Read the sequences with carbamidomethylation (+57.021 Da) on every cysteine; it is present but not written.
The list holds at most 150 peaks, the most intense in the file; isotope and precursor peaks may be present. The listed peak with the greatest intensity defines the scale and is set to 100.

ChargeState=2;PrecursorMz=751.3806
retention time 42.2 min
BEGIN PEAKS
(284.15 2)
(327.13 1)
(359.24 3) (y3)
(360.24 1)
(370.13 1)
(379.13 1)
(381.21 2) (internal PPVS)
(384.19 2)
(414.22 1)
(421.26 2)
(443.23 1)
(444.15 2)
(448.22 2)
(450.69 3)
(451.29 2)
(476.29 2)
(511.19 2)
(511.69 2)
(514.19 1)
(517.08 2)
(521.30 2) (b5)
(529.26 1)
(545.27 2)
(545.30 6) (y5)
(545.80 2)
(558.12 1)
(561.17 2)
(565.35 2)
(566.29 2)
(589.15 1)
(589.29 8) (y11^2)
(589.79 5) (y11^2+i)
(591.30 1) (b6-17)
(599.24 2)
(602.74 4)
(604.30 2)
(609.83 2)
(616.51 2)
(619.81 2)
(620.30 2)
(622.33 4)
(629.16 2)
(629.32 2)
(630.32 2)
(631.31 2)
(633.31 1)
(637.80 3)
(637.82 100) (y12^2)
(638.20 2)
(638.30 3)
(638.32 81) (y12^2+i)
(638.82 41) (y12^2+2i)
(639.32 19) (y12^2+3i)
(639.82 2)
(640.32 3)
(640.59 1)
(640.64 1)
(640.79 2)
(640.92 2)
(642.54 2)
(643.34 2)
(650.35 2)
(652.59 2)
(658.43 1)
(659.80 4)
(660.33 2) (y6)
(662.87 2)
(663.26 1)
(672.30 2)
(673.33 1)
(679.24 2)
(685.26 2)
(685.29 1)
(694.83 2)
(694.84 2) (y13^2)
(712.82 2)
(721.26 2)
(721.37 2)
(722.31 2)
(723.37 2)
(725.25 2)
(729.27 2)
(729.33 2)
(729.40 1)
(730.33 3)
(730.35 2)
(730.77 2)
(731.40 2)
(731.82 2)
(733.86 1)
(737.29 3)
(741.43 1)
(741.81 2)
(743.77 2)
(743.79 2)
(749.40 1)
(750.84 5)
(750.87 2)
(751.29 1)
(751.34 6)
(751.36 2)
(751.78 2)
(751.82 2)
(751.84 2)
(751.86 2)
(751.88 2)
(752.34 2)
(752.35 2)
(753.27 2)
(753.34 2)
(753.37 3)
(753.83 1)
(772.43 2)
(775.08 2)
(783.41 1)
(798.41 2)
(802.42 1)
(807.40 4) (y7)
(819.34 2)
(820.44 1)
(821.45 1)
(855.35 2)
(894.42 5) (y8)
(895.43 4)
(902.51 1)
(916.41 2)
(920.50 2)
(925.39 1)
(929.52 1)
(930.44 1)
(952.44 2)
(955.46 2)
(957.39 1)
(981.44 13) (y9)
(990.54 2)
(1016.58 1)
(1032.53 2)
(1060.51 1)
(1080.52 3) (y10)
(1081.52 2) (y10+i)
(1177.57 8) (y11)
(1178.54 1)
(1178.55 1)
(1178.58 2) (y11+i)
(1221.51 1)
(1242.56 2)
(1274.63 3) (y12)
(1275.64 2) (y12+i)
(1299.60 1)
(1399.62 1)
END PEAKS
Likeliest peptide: LNPPVSSFDADIAR
Match confidence: 99%
Other candidates: n/a
Modified residues: none
Elemental formula: C66H104N18O22
Precursor error: -7.1 ppm
Matched intensity: 57%
Backbone bonds with an ion: 10 of 13
Neutral mass: 1500.747 Da
Order not shown by the fragments: A10-D11, I12-R14

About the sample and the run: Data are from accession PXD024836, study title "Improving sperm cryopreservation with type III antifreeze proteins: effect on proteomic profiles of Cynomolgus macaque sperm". Sample details: organism: Macaca fascicularis; material: sperm. Protease for the digest: trypsin. Instrument = timsTOF Pro.